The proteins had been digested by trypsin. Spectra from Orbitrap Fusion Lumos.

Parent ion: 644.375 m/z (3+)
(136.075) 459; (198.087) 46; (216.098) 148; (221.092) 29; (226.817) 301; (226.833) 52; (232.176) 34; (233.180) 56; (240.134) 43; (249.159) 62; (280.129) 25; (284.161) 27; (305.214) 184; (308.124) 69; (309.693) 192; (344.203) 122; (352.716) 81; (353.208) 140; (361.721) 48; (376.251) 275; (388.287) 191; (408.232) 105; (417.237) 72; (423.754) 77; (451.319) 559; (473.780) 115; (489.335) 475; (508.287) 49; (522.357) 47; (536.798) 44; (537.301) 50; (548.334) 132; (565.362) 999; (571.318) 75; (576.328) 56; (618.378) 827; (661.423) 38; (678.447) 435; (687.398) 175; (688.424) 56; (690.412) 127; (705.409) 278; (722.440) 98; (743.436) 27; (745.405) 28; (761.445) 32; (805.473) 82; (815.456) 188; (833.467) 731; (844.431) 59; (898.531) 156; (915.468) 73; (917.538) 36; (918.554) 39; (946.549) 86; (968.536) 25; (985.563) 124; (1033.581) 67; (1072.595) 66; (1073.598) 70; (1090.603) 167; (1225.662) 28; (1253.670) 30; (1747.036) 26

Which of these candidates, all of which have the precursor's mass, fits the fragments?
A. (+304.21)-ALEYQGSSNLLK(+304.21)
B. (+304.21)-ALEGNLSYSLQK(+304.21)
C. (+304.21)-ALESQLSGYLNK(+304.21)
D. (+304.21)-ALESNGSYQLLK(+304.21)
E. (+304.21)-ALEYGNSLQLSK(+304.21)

Answer C: (+304.21)-ALESQLSGYLNK(+304.21). Ion matches (b and y): 4 for A, 4 for B, 14 for C, 5 for D and 4 for E.

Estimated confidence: 99%
Peaks accounted for: 136.08 Imm-Y; 198.09 internal SQ-H2O; 216.10 internal SQ; 221.09 internal GY; 305.21 whole tag; 308.12 internal SGY; 376.25 b1; 451.32 y1; 489.34 b2; 548.33 y2-NH3; 565.36 y2; 618.38 b3; 661.42 y3-NH3; 678.45 y3; 687.40 b4-H2O; 705.41 b4; 805.47 a5; 815.46 b5-H2O; 833.47 b5; 898.53 y5; 918.55 a6; 946.55 b6; 968.54 y6-NH3; 985.56 y6; 1033.58 b7; 1072.60 b8-H2O; 1073.60 b8-H2O 13C; 1090.60 b8; 1253.67 b9